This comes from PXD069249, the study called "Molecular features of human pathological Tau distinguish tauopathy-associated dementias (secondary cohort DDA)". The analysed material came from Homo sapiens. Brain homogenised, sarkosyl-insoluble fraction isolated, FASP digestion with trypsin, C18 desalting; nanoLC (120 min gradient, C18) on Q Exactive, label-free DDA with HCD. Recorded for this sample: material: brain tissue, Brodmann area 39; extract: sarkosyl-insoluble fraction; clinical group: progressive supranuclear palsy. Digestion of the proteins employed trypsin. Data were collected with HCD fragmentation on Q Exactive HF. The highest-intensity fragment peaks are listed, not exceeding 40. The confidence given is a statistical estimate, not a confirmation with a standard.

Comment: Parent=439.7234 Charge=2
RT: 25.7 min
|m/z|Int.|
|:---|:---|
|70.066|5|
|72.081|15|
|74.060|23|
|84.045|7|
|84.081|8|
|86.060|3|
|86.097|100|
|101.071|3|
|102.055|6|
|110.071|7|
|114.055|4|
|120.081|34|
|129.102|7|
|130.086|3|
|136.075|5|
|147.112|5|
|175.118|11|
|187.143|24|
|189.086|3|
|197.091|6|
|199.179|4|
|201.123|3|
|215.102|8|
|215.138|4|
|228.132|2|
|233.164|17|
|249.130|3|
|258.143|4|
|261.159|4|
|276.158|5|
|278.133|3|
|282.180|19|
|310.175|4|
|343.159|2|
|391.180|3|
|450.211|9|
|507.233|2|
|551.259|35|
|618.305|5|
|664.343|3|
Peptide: SLVETACR
Estimated probability: 60%
Alternative assignments: n/a
Neutral mass: 877.432 Da
Peak annotations:
imm. L/I	86.10
imm. T	74.06
b3-H2O	282.18
imm. V	72.08
y1	175.12
y4	450.21
imm. E-H2O	84.05
imm. E	102.06
y2	278.13
b2	201.12